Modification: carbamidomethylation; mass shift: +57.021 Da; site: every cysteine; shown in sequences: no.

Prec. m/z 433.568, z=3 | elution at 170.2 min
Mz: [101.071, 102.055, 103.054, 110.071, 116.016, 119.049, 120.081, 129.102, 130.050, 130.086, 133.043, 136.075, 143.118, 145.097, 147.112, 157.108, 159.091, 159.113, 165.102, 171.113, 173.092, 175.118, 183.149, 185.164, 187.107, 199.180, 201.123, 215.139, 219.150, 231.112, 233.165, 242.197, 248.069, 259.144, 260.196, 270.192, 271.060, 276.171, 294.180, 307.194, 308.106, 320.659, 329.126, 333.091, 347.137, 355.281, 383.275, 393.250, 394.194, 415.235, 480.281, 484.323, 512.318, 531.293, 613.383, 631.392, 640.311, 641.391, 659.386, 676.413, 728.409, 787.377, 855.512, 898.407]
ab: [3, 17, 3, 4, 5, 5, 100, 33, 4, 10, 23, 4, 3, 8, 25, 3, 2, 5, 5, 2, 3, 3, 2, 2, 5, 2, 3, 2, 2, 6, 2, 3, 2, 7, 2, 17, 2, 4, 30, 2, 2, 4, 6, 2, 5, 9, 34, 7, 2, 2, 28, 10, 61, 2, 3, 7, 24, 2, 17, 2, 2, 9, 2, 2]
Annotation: y1 = 147.11, y2 = 294.18, y3 = 393.25, y4 = 480.28, y5 = 640.31, y5++ = 320.66, y6 = 787.38, y6++ = 394.19, b2 = 270.19, b3 = 383.28, b4 = 512.32, b5 = 659.39, y1-H2O = 129.10, y1-NH3 = 130.09, y2-H2O = 276.17, y7-H2O = 898.41, a2 = 242.20, a3 = 355.28, a4 = 484.32, a5 = 631.39, SV-CO internal = 159.11, SV internal = 187.11, CS internal = 248.07, FC internal = 308.11, CSV-H2O internal = 329.13, CSV internal = 347.14, Imm-E = 102.06, Imm-F = 120.08, Imm-C(cam) = 133.04
Likeliest peptide: RLLEFCSVFK [confident, 99%]
PTMs: only the fixed ones | Elemental formula: C60H95N15O15S | Backbone bonds with an ion: 8 of 9 | Protein: Cyclin-H (CCNH, P51946) | Protein positions: 63-72 | Order taken from the database: R1-L2

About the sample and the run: This one is from Homo sapiens. Conditions of this sample: material: cell line; strain: 59M. enzyme=trypsin. The spectra were recorded with HCD fragmentation.